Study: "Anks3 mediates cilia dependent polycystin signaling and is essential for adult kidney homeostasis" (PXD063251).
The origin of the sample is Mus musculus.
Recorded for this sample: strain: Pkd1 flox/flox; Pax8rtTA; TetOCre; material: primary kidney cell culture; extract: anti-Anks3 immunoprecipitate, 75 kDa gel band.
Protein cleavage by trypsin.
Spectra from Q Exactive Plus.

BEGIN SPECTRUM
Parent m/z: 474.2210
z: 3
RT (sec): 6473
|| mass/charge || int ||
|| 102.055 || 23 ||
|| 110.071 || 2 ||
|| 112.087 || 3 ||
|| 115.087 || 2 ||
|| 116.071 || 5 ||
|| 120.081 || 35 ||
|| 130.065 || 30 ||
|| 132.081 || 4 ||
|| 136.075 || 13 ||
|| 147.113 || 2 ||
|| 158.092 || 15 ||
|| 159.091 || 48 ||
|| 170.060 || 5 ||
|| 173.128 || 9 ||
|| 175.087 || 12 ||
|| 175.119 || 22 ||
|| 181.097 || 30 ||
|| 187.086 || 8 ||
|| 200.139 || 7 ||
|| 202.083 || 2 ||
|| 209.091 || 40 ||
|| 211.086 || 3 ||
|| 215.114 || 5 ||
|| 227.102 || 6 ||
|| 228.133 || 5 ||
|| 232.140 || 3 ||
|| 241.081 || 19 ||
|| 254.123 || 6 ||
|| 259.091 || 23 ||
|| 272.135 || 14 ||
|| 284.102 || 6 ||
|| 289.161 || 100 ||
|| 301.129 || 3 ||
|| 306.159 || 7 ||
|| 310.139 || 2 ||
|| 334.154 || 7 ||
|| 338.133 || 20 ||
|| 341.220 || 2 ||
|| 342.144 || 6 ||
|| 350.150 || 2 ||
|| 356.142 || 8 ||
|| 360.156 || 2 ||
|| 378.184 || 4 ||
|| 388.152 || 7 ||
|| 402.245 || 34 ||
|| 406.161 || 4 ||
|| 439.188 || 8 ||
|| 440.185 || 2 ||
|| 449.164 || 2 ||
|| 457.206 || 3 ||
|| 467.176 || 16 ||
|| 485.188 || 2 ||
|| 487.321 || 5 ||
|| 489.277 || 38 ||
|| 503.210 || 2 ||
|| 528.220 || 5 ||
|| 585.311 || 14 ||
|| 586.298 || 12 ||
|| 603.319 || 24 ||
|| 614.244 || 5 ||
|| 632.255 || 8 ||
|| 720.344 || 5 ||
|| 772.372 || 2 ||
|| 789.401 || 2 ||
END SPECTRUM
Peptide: EPEEFWNSLGGR - 99%
Molecular formula: C63H89N17O21
Calculated mass: 1419.6419 Da
Source protein: Scinderin (Scin, Q60604)
Protein positions: 585-596
Fragment annotation: {"a1+": 102.06, "imm. R-NH3": 112.09, "imm. F": 120.08, "y1-NH3+": 158.09, "imm. W": 159.09, "y1+": 175.12, "NS internal": 202.08, "b2-H2O+": 209.09, "y2-NH3+": 215.11, "b2+": 227.10, "LGG internal": 228.13, "y2+": 232.14, "EE-H2O internal": 241.08, "EE internal": 259.09, "y3-NH3+": 272.14, "y3+": 289.16, "WN internal": 301.13, "FW-CO internal": 306.16, "FW internal": 334.15, "b3-H2O+": 338.13, "b3+": 356.14, "EEF-H2O internal": 388.15, "y4+": 402.25, "EEF internal": 406.16, "b4-H2O+": 467.18, "b4+": 485.19, "y5+": 489.28, "PEEF internal": 503.21, "y6-H2O+": 585.31, "y6-NH3+": 586.30, "y6+": 603.32, "b5-H2O+": 614.24, "b5+": 632.26, "y7-NH3+": 772.37, "y7+": 789.40}